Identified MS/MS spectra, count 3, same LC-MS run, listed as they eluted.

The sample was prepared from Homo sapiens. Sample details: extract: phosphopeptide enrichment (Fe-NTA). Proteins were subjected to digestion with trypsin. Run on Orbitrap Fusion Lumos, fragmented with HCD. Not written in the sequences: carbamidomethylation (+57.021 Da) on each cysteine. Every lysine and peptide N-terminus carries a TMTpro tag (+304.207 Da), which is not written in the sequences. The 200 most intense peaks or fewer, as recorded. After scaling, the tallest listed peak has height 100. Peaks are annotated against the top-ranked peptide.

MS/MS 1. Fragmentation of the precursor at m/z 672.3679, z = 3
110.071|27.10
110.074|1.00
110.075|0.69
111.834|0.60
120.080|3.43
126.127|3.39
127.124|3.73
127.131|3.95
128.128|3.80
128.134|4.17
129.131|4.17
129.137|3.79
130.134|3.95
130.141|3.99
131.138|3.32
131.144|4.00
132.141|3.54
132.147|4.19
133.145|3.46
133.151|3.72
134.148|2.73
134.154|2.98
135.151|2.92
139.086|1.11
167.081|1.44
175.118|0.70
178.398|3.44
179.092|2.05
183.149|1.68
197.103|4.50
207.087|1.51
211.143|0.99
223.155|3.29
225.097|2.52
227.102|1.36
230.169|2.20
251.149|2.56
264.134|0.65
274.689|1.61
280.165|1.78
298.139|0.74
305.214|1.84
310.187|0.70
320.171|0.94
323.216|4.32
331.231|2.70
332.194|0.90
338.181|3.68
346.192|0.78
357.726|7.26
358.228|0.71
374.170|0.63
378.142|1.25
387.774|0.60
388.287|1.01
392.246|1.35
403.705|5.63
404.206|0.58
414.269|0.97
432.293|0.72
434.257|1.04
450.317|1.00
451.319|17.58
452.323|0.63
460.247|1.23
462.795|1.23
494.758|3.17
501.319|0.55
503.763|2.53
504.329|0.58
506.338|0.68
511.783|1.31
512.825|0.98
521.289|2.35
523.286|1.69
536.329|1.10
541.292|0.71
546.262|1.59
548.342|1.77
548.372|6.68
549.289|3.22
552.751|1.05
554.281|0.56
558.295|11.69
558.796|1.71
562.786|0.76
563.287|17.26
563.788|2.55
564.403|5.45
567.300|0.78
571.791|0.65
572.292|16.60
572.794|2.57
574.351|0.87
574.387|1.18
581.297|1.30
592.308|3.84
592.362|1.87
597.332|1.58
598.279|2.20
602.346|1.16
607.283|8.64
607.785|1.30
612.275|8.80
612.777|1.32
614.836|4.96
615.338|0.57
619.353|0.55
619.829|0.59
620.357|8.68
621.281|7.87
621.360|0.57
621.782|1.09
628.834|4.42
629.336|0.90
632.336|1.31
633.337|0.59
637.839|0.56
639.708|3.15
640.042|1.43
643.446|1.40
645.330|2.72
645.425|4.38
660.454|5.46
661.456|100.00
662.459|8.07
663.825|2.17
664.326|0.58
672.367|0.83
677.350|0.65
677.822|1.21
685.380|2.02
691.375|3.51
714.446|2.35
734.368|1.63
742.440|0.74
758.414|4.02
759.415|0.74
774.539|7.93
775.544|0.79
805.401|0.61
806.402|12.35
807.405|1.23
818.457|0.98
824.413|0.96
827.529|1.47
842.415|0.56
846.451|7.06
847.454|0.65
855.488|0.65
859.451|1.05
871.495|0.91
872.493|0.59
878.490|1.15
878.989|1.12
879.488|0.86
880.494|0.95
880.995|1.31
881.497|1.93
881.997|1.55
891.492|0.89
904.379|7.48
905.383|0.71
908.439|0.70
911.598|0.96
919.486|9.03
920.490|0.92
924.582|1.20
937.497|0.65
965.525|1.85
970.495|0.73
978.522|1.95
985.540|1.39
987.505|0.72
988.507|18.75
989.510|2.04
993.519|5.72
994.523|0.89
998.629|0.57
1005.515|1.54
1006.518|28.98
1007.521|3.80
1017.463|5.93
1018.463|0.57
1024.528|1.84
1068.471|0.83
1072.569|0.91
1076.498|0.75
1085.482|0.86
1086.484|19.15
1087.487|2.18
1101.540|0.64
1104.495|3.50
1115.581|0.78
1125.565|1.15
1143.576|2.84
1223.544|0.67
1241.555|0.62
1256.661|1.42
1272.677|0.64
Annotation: 451.319 -> y1 +K, 564.403 -> y2 +L, 661.456 -> y3 +P, 331.231 -> y3^2, 774.539 -> y4 +I, 387.774 -> y4^2, 911.598 -> y5 +H, 998.629 -> y6 +S, 392.246 -> b1 +S, 523.286 -> b2 +M, 904.379 -> b5 +S[+79.9663]VD, 1017.463 -> b6 +L, 1104.495 -> b7 +S, 1241.555 -> b8 +H, 621.281 -> b8^2, 677.822 -> b9^2 +I, 643.446 -> y3-H2O, 592.308 -> b3-H3PO4, 691.375 -> b4-H3PO4, 806.402 -> b5-H3PO4, 919.486 -> b6-H3PO4, 1006.518 -> b7-H3PO4, 1086.484 -> b7-H2O, 1143.576 -> b8-H3PO4, 1223.544 -> b8-H2O, 572.292 -> b8-H3PO4^2, 612.275 -> b8-H2O^2, 1256.661 -> b9-H3PO4, 628.834 -> b9-H3PO4^2, 1076.498 -> a7, 639.708 -> parent-H3PO4^3, 672.367 -> parent^3, 183.149 -> internal IP-CO, 197.103 -> internal SH-CO, 207.087 -> internal SH-H2O, 211.143 -> internal IP, 223.155 -> internal HI-CO, 225.097 -> internal SH, 251.149 -> internal HI, 320.171 -> internal LSH-H2O, 338.181 -> internal LSH, 110.071 -> immonium H, 305.214 -> whole tag, 126.127 -> tag reporter, 127.124 -> tag reporter, 127.131 -> tag reporter, 128.128 -> tag reporter, 128.134 -> tag reporter, 129.131 -> tag reporter, 129.137 -> tag reporter, 130.134 -> tag reporter, 130.141 -> tag reporter, 131.138 -> tag reporter, 131.144 -> tag reporter, 132.141 -> tag reporter, 132.147 -> tag reporter, 133.145 -> tag reporter, 133.151 -> tag reporter, 134.148 -> tag reporter, 134.154 -> tag reporter, 135.151 -> tag reporter, 452.323 -> y1 isotope, 572.794 -> b8-H3PO4^2 isotope, 612.777 -> b8-H2O^2 isotope, 621.782 -> b8^2 isotope, 629.336 -> b9-H3PO4^2 isotope, 640.042 -> parent-H3PO4^3 isotope, 662.459 -> y3 isotope, 775.544 -> y4 isotope, 807.405 -> b5-H3PO4 isotope, 905.383 -> b5 isotope, 920.490 -> b6-H3PO4 isotope, 1007.521 -> b7-H3PO4 isotope, 1018.463 -> b6 isotope, 1087.487 -> b7-H2O isotope
Candidates, best first:
1. SMS[+79.9663]VDLSHIPLK | 98%

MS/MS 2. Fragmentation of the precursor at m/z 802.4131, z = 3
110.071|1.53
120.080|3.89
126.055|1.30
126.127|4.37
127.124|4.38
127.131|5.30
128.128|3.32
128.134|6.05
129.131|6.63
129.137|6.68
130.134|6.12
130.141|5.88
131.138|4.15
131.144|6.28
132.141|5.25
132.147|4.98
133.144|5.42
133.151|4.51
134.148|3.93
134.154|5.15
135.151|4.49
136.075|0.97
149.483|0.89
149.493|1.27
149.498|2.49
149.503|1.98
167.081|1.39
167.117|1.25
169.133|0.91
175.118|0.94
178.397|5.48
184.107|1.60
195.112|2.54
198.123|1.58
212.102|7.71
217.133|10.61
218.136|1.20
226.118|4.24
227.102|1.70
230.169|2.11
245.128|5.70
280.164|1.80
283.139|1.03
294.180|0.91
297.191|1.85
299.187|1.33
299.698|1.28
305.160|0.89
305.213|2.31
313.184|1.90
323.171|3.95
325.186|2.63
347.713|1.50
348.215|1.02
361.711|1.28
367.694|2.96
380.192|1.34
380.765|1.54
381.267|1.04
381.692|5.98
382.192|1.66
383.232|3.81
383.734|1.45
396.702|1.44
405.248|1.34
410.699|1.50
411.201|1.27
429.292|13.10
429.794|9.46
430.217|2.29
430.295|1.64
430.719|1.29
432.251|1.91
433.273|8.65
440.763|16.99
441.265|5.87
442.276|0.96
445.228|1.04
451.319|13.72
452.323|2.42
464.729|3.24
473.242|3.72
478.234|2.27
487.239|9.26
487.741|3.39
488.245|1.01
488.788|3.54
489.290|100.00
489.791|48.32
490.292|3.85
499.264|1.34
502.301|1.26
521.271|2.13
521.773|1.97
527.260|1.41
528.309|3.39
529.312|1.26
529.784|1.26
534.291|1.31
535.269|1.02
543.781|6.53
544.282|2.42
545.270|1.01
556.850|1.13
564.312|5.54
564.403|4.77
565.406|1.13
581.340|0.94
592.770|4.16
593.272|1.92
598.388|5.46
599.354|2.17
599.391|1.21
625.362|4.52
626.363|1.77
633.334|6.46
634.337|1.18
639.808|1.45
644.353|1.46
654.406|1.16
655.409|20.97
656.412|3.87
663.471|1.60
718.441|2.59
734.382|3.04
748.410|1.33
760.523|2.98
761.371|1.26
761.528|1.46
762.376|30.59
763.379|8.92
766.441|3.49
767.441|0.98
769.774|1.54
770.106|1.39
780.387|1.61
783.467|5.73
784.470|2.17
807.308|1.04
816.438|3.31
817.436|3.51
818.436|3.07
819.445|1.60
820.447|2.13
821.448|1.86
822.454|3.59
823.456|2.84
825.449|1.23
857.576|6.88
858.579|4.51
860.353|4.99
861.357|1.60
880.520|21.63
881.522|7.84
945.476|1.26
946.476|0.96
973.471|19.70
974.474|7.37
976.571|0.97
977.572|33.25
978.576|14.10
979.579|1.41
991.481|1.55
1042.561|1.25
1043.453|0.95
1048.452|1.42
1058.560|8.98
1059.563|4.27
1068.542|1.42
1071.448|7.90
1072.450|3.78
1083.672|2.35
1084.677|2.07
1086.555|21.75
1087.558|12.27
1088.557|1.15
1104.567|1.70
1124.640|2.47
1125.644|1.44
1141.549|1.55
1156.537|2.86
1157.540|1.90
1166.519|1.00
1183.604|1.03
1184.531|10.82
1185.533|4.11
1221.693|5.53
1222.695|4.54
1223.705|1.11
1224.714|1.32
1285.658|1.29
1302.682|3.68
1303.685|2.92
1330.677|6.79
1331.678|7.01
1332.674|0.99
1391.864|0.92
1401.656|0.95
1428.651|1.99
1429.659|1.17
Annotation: 451.319 -> y1 +K, 598.388 -> y2 +F, 299.698 -> y2^2, 655.409 -> y3 +G, 783.467 -> y4 +Q, 880.520 -> y5 +P, 440.763 -> y5^2, 977.572 -> y6 +P, 489.290 -> y6^2, 1124.640 -> y7 +F, 1221.693 -> y8 +P, 433.273 -> b1 +Q, 564.312 -> b2 +M, 860.353 -> b4 +S[+79.9663]E, 1071.448 -> b6 +PN, 1184.531 -> b7 +I, 1428.651 -> b9 +PF, 766.441 -> y4-NH3, 432.251 -> y5-NH3^2, 633.334 -> b3-H3PO4, 762.376 -> b4-H3PO4, 973.471 -> b6-H3PO4, 1086.555 -> b7-H3PO4, 1166.519 -> b7-H2O, 1183.604 -> b8-H3PO4, 1330.677 -> b9-H3PO4, 1043.453 -> a6, 1156.537 -> a7, 167.117 -> internal PP-CO, 184.107 -> internal PN-CO, 195.112 -> internal PP, 198.123 -> internal PQ-CO, 212.102 -> internal PN, 217.133 -> internal PF-CO, 226.118 -> internal PQ, 227.102 -> internal EP, 245.128 -> internal PF, 283.139 -> internal PQG, 323.171 -> internal PPQ, 325.186 -> internal PNI, 380.192 -> internal PPQG, 527.260 -> internal PPQGF, 120.080 -> immonium F, 305.213 -> whole tag, 126.127 -> tag reporter, 127.124 -> tag reporter, 127.131 -> tag reporter, 128.128 -> tag reporter, 128.134 -> tag reporter, 129.131 -> tag reporter, 129.137 -> tag reporter, 130.134 -> tag reporter, 130.141 -> tag reporter, 131.138 -> tag reporter, 131.144 -> tag reporter, 132.141 -> tag reporter, 132.147 -> tag reporter, 133.144 -> tag reporter, 133.151 -> tag reporter, 134.148 -> tag reporter, 134.154 -> tag reporter, 135.151 -> tag reporter, 218.136 -> internal PF-CO isotope, 441.265 -> y5^2 isotope, 452.323 -> y1 isotope, 489.791 -> y6^2 isotope, 490.292 -> y6^2 2nd isotope, 599.391 -> y2 isotope, 634.337 -> b3-H3PO4 isotope, 656.412 -> y3 isotope, 763.379 -> b4-H3PO4 isotope, 767.441 -> y4-NH3 isotope, 784.470 -> y4 isotope, 861.357 -> b4 isotope, 881.522 -> y5 isotope, 974.474 -> b6-H3PO4 isotope, 978.576 -> y6 isotope, 979.579 -> y6 2nd isotope, 1072.450 -> b6 isotope, 1087.558 -> b7-H3PO4 isotope, 1088.557 -> b7-H3PO4 2nd isotope, 1125.644 -> y7 isotope, 1157.540 -> a7 isotope, 1185.533 -> b7 isotope, 1222.695 -> y8 isotope, 1223.705 -> y8 2nd isotope, 1224.714 -> y8 3rd isotope, 1331.678 -> b9-H3PO4 isotope, 1332.674 -> b9-H3PO4 2nd isotope, 1429.659 -> b9 isotope
Candidates, best first:
1. QMS[+79.9663]EPNIPFPPQGFK | 99%

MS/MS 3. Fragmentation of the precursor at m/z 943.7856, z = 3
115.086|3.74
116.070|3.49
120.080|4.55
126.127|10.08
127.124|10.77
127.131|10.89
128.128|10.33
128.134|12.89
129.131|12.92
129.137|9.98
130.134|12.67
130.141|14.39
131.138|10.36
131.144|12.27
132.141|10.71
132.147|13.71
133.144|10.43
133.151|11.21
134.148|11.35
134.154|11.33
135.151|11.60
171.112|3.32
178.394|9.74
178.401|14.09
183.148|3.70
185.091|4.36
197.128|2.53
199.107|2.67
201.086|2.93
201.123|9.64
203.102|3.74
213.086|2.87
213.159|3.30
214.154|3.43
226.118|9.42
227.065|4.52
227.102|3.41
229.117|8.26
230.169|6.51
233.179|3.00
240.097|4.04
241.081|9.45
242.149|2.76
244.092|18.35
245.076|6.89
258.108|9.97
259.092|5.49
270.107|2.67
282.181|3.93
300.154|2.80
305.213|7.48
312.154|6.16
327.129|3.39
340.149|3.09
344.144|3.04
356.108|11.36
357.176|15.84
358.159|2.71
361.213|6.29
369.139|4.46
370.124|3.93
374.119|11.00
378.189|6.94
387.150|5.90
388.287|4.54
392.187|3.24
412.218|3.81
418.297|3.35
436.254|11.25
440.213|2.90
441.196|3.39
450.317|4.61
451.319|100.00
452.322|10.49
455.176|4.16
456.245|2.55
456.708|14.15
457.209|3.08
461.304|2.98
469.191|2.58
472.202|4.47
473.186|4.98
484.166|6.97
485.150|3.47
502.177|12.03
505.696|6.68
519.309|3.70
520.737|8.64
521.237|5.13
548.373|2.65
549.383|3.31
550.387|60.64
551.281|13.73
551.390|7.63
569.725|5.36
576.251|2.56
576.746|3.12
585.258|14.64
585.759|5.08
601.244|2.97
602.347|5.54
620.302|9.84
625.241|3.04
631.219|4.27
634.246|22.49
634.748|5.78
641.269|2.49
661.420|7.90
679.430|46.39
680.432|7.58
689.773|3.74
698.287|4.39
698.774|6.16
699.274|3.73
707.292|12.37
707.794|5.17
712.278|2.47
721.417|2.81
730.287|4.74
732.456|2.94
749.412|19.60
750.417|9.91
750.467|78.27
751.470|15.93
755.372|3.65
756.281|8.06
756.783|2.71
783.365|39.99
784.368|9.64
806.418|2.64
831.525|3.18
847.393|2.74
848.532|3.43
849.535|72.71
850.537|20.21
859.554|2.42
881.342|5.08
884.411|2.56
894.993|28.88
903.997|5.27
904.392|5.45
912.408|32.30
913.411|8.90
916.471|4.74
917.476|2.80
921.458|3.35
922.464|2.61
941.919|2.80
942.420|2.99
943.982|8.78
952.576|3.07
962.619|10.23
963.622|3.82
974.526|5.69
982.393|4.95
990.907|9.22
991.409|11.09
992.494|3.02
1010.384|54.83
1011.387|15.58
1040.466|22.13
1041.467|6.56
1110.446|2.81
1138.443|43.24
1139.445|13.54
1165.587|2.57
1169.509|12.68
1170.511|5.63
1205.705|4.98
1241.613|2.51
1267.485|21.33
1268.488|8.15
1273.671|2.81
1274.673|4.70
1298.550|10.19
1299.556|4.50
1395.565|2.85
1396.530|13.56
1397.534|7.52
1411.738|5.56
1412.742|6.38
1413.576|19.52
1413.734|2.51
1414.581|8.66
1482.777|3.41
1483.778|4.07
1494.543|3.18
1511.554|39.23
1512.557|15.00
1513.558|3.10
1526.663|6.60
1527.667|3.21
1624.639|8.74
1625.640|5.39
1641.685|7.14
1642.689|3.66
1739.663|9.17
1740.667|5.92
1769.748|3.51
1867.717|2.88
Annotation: 451.319 -> y1 +K, 550.387 -> y2 +V, 679.430 -> y3 +E, 750.467 -> y4 +A, 849.535 -> y5 +V, 962.619 -> y6 +I, 1205.705 -> y8 +DQ, 436.254 -> b1 +M, 551.281 -> b2 +D, 881.342 -> b4 +S[+79.9663]Y, 1010.384 -> b5 +E, 1138.443 -> b6 +Q, 1267.485 -> b7 +E, 1396.530 -> b8 +E, 1511.554 -> b9 +D, 1624.639 -> b10 +I, 1739.663 -> b11 +D, 1867.717 -> b12 +Q, 661.420 -> y3-H2O, 732.456 -> y4-H2O, 831.525 -> y5-H2O, 620.302 -> b3-H3PO4, 783.365 -> b4-H3PO4, 912.408 -> b5-H3PO4, 1040.466 -> b6-H3PO4, 1169.509 -> b7-H3PO4, 1298.550 -> b8-H3PO4, 1413.576 -> b9-H3PO4, 1526.663 -> b10-H3PO4, 1641.685 -> b11-H3PO4, 1769.748 -> b12-H3PO4, 982.393 -> a5, 1110.446 -> a6, 171.112 -> internal VA, 201.086 -> internal AE, 201.123 -> internal DI-CO, 213.159 -> internal IV, 214.154 -> internal QI-CO, 227.065 -> internal ED-H2O, 229.117 -> internal DI, 240.097 -> internal EQ-H2O, 241.081 -> internal EE-H2O, 242.149 -> internal QI, 244.092 -> internal DQ, 245.076 -> internal ED, 258.108 -> internal EQ, 259.092 -> internal EE, 300.154 -> internal VAE, 340.149 -> internal EDI-H2O, 344.144 -> internal DID, 356.108 -> internal EED-H2O, 357.176 -> internal IDQ, 358.159 -> internal EDI, 369.139 -> internal EQE-H2O, 374.119 -> internal EED, 387.150 -> internal EQE, 456.245 -> internal DQIV, 472.202 -> internal DIDQ, 473.186 -> internal EDID, 502.177 -> internal QEED, 305.213 -> whole tag, 126.127 -> tag reporter, 127.124 -> tag reporter, 127.131 -> tag reporter, 128.128 -> tag reporter, 128.134 -> tag reporter, 129.131 -> tag reporter, 129.137 -> tag reporter, 130.134 -> tag reporter, 130.141 -> tag reporter, 131.138 -> tag reporter, 131.144 -> tag reporter, 132.141 -> tag reporter, 132.147 -> tag reporter, 133.144 -> tag reporter, 133.151 -> tag reporter, 134.148 -> tag reporter, 134.154 -> tag reporter, 135.151 -> tag reporter, 452.322 -> y1 isotope, 551.390 -> y2 isotope, 680.432 -> y3 isotope, 751.470 -> y4 isotope, 784.368 -> b4-H3PO4 isotope, 850.537 -> y5 isotope, 913.411 -> b5-H3PO4 isotope, 963.622 -> y6 isotope, 1011.387 -> b5 isotope, 1041.467 -> b6-H3PO4 isotope, 1139.445 -> b6 isotope, 1170.511 -> b7-H3PO4 isotope, 1268.488 -> b7 isotope, 1299.556 -> b8-H3PO4 isotope, 1397.534 -> b8 isotope, 1414.581 -> b9-H3PO4 isotope, 1512.557 -> b9 isotope, 1513.558 -> b9 2nd isotope, 1527.667 -> b10-H3PO4 isotope, 1625.640 -> b10 isotope, 1642.689 -> b11-H3PO4 isotope, 1740.667 -> b11 isotope
Candidates, best first:
1. MDS[+79.9663]YEQEEDIDQIVAEVK | 99%